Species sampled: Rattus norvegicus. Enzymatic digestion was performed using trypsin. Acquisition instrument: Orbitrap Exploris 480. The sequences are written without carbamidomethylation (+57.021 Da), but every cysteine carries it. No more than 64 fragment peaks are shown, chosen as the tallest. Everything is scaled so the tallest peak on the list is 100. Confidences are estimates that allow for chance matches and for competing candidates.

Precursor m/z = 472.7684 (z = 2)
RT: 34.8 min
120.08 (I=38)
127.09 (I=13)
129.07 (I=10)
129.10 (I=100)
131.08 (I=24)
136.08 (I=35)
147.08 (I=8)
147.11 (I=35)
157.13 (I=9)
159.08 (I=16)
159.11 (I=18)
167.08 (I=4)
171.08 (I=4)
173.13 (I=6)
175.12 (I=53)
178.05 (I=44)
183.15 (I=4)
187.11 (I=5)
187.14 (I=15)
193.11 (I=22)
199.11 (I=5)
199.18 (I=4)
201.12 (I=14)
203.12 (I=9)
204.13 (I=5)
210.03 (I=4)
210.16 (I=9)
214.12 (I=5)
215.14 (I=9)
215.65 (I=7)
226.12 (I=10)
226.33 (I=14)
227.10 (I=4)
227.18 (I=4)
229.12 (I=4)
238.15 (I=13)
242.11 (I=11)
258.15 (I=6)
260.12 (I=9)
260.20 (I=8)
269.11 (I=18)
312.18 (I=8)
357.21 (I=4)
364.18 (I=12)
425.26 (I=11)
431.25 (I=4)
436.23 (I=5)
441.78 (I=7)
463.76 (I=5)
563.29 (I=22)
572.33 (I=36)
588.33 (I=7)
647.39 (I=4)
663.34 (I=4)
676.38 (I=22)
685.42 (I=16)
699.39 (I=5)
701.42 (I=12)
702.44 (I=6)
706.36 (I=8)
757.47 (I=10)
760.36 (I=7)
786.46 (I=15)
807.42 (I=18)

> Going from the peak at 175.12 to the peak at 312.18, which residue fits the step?
Gap of 137.06 observed, consistent with residue mass 137.06 for histidine (H).

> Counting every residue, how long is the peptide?
Length: 8 residues.

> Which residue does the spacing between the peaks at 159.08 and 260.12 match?
Difference 101.04, in line with threonine (T) (residue mass 101.05).

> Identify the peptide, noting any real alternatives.
#1 SATLFIHR (confidence 99%)

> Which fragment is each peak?
- 175.12: y1
- 312.18: y2
- 425.26: y3
- 572.33: y4
- 685.42: y5
- 786.46: y6
- 159.08: b2
- 260.12: b3
- 242.11: b3-H2O
- 131.08: a2
- 463.76: precursor-H2O^2
- 120.08: imm F

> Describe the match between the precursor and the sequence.
theoretical_mz=472.7693; error=-1.8 ppm.

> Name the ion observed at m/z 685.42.
For m/z 685.42, the assignment is y5: the last 5 residues (LFIHR), charge 1+.